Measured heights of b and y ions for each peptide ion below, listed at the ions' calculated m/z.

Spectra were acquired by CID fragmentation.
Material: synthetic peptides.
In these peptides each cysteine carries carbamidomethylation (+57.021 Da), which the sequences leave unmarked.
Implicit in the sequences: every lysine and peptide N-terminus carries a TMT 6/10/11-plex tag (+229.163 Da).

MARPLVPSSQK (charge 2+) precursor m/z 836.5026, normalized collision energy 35
[361.211,12] b1
[376.276,17] y1
[432.248,9] b2
[449.281,2] b6²⁺
[504.334,6] y2
[542.832,3] y8²⁺
[588.349,23] b3
[591.366,9] y3
[620.882,3] y9²⁺
[648.868,2] b10²⁺
[656.401,4] y10²⁺
[678.398,4] y4
[685.402,2] b4
[775.451,100] y5
[798.486,9] b5
[874.520,8] y6
[897.554,40] b6
[987.604,1] y7
[994.607,1] b7
[1081.639,4] b8
[1084.656,59] y8
[1168.671,6] b9
[1240.757,3] y9
[1296.730,11] b10
[1311.795,5] y10

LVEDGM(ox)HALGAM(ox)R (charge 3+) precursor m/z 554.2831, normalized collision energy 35
[386.200,46] y7²⁺
[450.213,38] y4
[488.229,92] y9²⁺
[514.258,85] b7²⁺
[545.742,23] y10²⁺
[563.297,46] y5
[571.365,23] b3
[606.318,23] b9²⁺
[634.334,38] y6
[686.392,100] b4
[743.414,15] b5
[771.393,8] y7
[890.449,23] b6

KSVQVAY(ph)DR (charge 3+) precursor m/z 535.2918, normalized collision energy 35
[175.119,13] y1
[294.218,4] b1²⁺
[337.734,13] b2²⁺
[387.268,23] b3²⁺
[451.297,41] b4²⁺
[500.831,26] b5²⁺
[509.224,89] y8²⁺
[587.428,3] b1
[604.213,9] y4
[657.865,6] b7²⁺
[674.460,7] b2
[703.281,12] y5
[715.378,100] b8²⁺
[773.529,3] b3
[831.340,1] y6
[930.408,2] y7
[1017.440,3] y8

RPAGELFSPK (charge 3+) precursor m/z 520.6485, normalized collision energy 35
[188.642,1] y1²⁺
[237.168,25] y2²⁺
[280.684,7] y3²⁺
[306.195,4] b4²⁺
[370.716,64] b5²⁺
[376.276,35] y1
[386.271,4] b1
[410.760,3] y5²⁺
[427.258,36] b6²⁺
[473.328,100] y2
[475.281,3] y6²⁺
[500.793,75] b7²⁺
[503.792,2] y7²⁺
[544.309,62] b8²⁺
[560.361,36] y3
[587.837,2] y9²⁺
[592.835,5] b9²⁺
[611.383,2] b4
[707.429,19] y4
[740.425,8] b5
[820.513,10] y5
[853.509,10] b6
[1000.578,5] b7
[1087.610,5] b8

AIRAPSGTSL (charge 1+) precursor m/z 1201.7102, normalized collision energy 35
[414.291,33] b2
[561.288,16] y6
[570.393,100] b3
[632.325,14] y7
[641.430,52] b4
[738.482,2] b5
[788.426,30] y8
[825.514,15] b6
[882.536,14] b7
[901.510,26] y9
[983.584,18] b8
[1070.616,84] b9

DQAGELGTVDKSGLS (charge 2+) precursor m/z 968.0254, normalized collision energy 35
[345.197,14] b1
[473.256,14] b2
[544.293,14] b3
[601.314,9] b4
[720.445,100] y5
[730.357,43] b5
[731.901,9] y13²⁺
[786.935,34] b11²⁺
[795.930,6] y14²⁺
[830.451,20] b12²⁺
[835.472,43] y6
[843.441,34] b6
[858.962,46] b13²⁺
[900.462,14] b7
[915.504,97] b14²⁺
[934.541,14] y7
[1001.510,9] b8
[1035.588,6] y8
[1092.610,31] y9
[1100.578,14] b9
[1205.694,29] y10
[1215.605,91] b10
[1334.736,9] y11
[1391.758,20] y12
[1462.795,11] y13
[1572.863,6] b11
[1590.854,14] y14

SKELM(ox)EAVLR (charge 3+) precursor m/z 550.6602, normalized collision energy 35
[402.255,100] b3²⁺
[458.309,50] y4
[596.836,50] b6²⁺
[681.889,100] b8²⁺
[738.431,50] b9²⁺

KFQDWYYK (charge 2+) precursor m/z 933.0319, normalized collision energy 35
[376.276,12] y1
[489.295,5] b4²⁺
[539.339,15] y2
[582.334,4] b5²⁺
[587.428,16] b1
[663.866,4] b6²⁺
[702.402,12] y3
[734.497,7] b2
[745.398,5] b7²⁺
[862.555,7] b3
[888.482,98] y4
[977.582,100] b4
[1003.509,9] y5
[1131.567,6] y6
[1163.661,8] b5
[1278.636,15] y7
[1326.725,11] b6
[1489.788,10] b7